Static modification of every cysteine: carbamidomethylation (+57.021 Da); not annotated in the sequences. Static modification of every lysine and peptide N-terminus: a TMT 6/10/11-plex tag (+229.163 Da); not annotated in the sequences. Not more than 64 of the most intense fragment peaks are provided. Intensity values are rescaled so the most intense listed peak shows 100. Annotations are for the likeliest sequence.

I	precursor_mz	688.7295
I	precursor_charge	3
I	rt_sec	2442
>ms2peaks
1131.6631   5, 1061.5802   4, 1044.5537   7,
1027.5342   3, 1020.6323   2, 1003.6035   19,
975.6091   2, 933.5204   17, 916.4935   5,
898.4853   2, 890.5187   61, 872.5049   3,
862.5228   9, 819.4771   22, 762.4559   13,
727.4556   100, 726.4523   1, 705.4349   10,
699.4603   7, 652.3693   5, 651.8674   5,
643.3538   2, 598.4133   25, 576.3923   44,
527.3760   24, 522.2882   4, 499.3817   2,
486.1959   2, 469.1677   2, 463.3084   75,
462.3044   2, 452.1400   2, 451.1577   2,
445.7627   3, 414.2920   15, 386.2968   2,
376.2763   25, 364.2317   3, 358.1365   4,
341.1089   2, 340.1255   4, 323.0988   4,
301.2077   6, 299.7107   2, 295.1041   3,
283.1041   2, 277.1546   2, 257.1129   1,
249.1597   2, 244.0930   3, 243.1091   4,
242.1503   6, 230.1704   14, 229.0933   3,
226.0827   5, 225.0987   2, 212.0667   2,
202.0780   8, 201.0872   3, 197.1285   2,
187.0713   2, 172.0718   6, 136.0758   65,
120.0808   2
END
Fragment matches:
376.2763 → y1 +K
463.3084 → y2 +S
576.3923 → y3 +I
705.4349 → y4 +E
762.4559 → y5 +G
819.4771 → y6 +G
933.5204 → y7 +N
1061.5802 → y8 +Q
301.2077 → b1 +A
414.2920 → b2 +L
527.3760 → b3 +I
598.4133 → b4 +A
727.4556 → b5 +E
890.5187 → b6 +Y
1003.6035 → b7 +L
1131.6631 → b8 +Q
916.4935 → y7-NH3
1044.5537 → y8-NH3
522.2882 → y8-H2O++
872.5049 → b6-H2O
386.2968 → a2
499.3817 → a3
699.4603 → a5
862.5228 → a6
975.6091 → a7
172.0718 → internal-NG
187.0713 → internal-GE
201.0872 → internal-AE
226.0827 → internal-GGE-H2O
229.0933 → internal-NGG
242.1503 → internal-LQ
243.1091 → internal-QN
244.0930 → internal-GGE
249.1597 → internal-YL-CO
277.1546 → internal-YL
358.1365 → internal-NGGE
136.0758 → immonium Y
230.1704 → cleaved tag
Assignment: ALIAEYLQNGGEISK
Chance of being right: 99%
Modified residues: only the fixed ones
Precursor mass error: -0.1 ppm
Intensity explained: 90%
Measured neutral mass: 2063.167 Da
Order taken from the database: none

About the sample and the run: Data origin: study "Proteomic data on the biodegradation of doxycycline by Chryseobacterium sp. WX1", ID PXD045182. The analysed material came from Chryseobacterium sp. P567. enzyme=trypsin. Acquisition details: instrument Orbitrap Exploris 480, fragmentation HCD.